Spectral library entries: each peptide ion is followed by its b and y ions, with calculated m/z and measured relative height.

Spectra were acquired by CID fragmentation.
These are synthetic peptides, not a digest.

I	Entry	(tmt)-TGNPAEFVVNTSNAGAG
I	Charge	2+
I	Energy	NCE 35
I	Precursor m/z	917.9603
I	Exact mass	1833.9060
mass/charge	rel. int.	assignment
476.210	8	y6
502.282	12	b3
577.258	8	y7
599.335	8	b4
670.372	8	b5
691.301	31	y8
790.369	42	y9
799.415	31	b6
889.437	19	y10
946.483	23	b7
1036.506	12	y11
1045.552	73	b8
1144.620	100	b9
1258.663	27	b10
1359.711	19	b11
1446.743	8	b12
1560.786	4	b13
END

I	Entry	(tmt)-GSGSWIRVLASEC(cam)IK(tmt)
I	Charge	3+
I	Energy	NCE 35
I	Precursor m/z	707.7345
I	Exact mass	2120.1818
mass/charge	rel. int.	assignment
287.192	6	b1
325.199	3	y3^2+
374.224	9	b2
376.276	94	y1
431.245	12	b3
433.236	12	y5^2+
468.755	6	y6^2+
487.274	64	b7^2+
489.360	36	y2
518.277	15	b4
525.297	3	y7^2+
536.809	15	b8^2+
574.831	12	y8^2+
593.351	33	b9^2+
628.869	42	b10^2+
649.390	70	y3
652.882	15	y9^2+
672.385	100	b11^2+
736.907	79	b12^2+
778.433	24	y4
802.463	18	y11^2+
816.922	30	b13^2+
817.441	58	b6
845.979	15	y12^2+
865.465	52	y5
873.464	45	b14^2+
874.490	36	y13^2+
918.006	18	y14^2+
936.502	36	y6
973.542	45	b7
1049.586	21	y7
1072.610	9	b8
1148.655	21	y8
1185.694	9	b9
1256.731	15	b10
1472.806	3	b12
END

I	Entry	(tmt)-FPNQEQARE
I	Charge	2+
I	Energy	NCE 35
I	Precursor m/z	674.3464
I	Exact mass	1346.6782
mass/charge	rel. int.	assignment
304.162	2	y2
375.199	3	y3
377.239	49	b1
474.291	1	b2
486.231	8	y8^2+
503.257	18	y4
588.334	13	b3
600.820	42	b8^2+
632.300	6	y5
716.393	7	b4
760.358	3	y6
845.435	23	b5
874.401	2	y7
971.454	100	y8
973.494	27	b6
1044.531	5	b7
END